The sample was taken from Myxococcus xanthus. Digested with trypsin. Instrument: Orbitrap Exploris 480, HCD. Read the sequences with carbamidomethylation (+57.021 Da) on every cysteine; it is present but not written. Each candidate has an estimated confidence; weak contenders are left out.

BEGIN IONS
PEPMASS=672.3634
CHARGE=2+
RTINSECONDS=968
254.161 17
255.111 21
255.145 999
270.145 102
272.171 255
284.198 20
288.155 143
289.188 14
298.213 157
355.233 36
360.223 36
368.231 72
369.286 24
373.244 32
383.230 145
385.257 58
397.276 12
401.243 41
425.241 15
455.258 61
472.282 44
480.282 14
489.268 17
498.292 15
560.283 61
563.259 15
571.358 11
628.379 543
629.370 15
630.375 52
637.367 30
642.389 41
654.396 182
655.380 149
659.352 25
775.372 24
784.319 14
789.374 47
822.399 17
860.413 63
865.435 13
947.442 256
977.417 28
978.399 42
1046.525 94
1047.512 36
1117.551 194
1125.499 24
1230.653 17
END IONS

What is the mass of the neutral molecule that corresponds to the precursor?
Neutral mass = 2 × (m/z − 1.00728) = 1342.712 Da.

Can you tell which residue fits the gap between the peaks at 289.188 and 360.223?
The gap comes to 71.035. The residue that fits is alanine (A), residue mass 71.037.

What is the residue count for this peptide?
Length: 14 residues.

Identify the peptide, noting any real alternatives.
ILAVSANDAEAAAK
Confidence: 0.99

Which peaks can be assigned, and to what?
947.442 is y10, 1117.551 is y12, 298.213 is b3, 860.413 is y9, 789.374 is y8, 360.223 is y4, 284.198 is internal LAV, 489.268 is y5, 289.188 is y3

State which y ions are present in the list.
y3, y4, y5, y8, y9, y10 and y12.

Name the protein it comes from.
Succinate--CoA ligase [ADP-forming] subunit beta (sucC, Q1D6I9), residues 23 to 36.

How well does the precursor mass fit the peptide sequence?
Taking 672.3619 as the calculated m/z, the error equals +2.2 ppm.

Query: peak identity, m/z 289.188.
The ion at m/z 289.188 is y3, corresponding to the last 3 residues (AAK), charge 1+.